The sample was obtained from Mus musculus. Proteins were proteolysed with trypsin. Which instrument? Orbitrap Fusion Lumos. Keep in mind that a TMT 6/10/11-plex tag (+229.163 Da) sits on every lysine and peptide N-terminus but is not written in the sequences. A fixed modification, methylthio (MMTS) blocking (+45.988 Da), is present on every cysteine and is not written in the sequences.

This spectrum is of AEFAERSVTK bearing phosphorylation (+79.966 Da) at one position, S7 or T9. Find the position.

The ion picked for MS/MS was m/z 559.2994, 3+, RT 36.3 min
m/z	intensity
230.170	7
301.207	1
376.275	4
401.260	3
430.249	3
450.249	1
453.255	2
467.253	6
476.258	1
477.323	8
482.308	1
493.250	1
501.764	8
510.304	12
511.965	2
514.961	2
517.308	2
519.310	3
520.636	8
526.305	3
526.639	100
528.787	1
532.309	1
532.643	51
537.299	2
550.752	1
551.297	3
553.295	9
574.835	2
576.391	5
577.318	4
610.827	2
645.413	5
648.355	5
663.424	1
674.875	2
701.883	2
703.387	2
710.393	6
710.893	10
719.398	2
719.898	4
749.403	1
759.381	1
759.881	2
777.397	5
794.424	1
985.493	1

The modification is assigned to S7: AEFAERS(ph)VTK. Judged by y2 at 477.323, b7(2+) at 550.752 and y3 at 576.391, the fit is to S7 and not to T9.

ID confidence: 99%
Annotation:
* 376.275 = y1
* 477.323 = y2
* 576.391 = y3
* 450.249 = y5(2+)
* 301.207 = b1
* 430.249 = b2
* 577.318 = b3
* 648.355 = b4
* 777.397 = b5
* 467.253 = b6(2+)
* 550.752 = b7(2+)
* 645.413 = y4-H3PO4
* 401.260 = y5-H3PO4(2+)
* 574.835 = y8-H3PO4(2+)
* 759.381 = b5-H2O
* 501.764 = b7-H3PO4(2+)
* 551.297 = b8-H3PO4(2+)
* 749.403 = a5
* 526.639 = precursor-H3PO4(3+)
* 553.295 = precursor-H2O(3+)
* 230.170 = tag ion